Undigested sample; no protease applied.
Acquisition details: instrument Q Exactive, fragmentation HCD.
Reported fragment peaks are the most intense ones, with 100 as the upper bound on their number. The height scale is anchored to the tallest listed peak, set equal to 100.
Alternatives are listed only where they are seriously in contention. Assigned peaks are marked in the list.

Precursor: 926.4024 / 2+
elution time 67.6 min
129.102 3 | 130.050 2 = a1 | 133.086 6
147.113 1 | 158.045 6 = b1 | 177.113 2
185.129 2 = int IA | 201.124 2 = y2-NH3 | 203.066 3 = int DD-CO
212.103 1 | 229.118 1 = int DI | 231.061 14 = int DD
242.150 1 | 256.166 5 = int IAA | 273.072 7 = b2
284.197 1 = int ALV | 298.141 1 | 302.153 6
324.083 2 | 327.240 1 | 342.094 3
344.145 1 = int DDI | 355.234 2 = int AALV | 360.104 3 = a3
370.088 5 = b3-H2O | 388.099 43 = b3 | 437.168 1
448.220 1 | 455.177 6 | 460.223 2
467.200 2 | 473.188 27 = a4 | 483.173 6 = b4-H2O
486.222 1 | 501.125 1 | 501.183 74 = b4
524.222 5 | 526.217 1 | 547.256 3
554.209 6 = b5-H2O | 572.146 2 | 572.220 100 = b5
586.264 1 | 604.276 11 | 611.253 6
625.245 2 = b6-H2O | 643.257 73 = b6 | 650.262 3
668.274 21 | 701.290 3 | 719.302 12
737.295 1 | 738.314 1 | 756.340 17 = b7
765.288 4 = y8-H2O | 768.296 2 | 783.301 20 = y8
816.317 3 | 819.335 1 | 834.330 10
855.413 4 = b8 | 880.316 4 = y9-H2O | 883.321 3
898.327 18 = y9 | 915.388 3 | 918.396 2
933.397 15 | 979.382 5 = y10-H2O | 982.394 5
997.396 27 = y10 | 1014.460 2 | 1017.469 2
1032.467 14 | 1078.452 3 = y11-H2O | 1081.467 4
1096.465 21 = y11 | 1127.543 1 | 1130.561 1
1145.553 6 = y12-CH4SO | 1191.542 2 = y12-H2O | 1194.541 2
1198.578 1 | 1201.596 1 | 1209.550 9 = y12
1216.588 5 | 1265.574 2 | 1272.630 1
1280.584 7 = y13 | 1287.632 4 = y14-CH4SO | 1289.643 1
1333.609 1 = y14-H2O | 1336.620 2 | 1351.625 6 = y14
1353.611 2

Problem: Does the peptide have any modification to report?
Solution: Yes, list acetylation on the N-terminus and oxidation on M15.

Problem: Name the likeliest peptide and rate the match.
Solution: [Acetyl]-DDDIAALVVDNGSGM[Oxidation]CKA
P(correct): 90%

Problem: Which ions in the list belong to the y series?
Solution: y8, y9, y10, y11, y12, y13 and y14.

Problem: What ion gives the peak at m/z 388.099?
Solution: At m/z 388.099: b3, corresponding to the first 3 residues (DDD), charge 1+.

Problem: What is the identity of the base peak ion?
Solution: The annotation at m/z 572.220 is b5, which stands for the first 5 residues (DDDIA), charge 1+.